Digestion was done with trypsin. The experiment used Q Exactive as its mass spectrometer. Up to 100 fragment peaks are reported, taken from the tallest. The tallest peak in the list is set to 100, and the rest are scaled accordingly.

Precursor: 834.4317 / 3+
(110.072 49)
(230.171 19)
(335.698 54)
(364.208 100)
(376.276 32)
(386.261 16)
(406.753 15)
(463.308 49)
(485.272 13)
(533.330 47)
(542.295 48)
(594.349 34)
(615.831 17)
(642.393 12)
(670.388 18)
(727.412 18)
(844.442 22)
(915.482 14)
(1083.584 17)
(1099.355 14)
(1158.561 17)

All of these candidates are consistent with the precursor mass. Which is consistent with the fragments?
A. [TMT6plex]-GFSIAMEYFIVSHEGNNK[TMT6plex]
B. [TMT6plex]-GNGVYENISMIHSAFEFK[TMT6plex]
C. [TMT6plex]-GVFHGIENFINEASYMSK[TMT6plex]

Answer: C
Per candidate, the matched b and y ions number 1 for A, 1 for B and 16 for C.

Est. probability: 99%
Matched peaks: 110.07 is immonium H, 230.17 is intact tag, 335.70 is b4++, 364.21 is b5++, 376.28 is y1, 386.26 is b2, 463.31 is y2, 485.27 is b7++, 533.33 is b3, 542.30 is b8++, 594.35 is y3, 615.83 is b9++, 642.39 is a4, 670.39 is b4, 727.41 is b5, 844.44 is y5, 915.48 is y6, 1083.58 is b8, 1158.56 is y8